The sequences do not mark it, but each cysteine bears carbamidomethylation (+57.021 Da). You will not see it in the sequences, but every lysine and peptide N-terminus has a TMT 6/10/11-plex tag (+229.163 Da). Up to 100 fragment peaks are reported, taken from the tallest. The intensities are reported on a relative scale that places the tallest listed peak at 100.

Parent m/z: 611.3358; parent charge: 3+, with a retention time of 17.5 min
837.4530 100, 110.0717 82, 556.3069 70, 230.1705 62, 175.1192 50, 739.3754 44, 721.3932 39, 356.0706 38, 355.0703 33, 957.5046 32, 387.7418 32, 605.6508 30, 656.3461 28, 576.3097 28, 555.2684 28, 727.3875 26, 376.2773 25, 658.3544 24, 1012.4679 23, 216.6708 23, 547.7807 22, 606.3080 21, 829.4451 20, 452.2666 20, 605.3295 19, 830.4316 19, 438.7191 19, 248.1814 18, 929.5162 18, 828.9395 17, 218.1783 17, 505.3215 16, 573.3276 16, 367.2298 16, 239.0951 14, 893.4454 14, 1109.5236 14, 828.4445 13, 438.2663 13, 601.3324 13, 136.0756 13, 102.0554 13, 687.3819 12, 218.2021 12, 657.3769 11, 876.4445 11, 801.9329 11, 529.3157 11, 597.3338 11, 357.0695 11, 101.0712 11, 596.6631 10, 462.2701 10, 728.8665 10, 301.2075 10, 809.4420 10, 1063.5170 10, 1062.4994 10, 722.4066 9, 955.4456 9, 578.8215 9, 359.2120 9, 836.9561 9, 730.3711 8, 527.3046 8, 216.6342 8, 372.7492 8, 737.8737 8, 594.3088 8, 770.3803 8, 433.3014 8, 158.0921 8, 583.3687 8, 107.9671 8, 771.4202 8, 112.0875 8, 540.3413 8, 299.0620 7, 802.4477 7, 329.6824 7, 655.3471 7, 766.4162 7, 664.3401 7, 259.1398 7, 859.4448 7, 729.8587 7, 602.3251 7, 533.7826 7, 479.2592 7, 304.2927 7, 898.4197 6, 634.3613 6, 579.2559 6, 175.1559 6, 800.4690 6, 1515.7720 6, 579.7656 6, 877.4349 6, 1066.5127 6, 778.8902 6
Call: AGRPTGGLGDSEEK (highly likely)
Modifications: only the fixed ones
Explained intensity: 19%
Bonds covered: 6 of 13
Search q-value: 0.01
From protein: HIRA interacting protein 3 (Hirip3, E9PSX7)
Location: 275-288
Taxon: Rattus norvegicus
Neutral mass: 1830.986 Da
Order not shown by the fragments: G2-L8, G9-D10
Assigned peaks:
y1	376.28
y2	505.32
y3	634.36
y4	721.39
y6	893.45
b1	301.21
b10++	556.31
b12++	664.34
b13++	728.87
b7-NH3	809.44
precursor-H2O+++	605.33
imm. E	102.06
imm. R-NH3	112.09
tag ion	230.17

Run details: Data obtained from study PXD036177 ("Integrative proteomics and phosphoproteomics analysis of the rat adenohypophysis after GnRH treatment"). The specimen is from Rattus norvegicus. Experimental condition: material: adenohypophysis; multiplexed conditions: negative control and GnRH (gonadorelin) treated. Proteolysis: trypsin. The peptide ions were fragmented by HCD; the mass spectrometer was Q Exactive HF.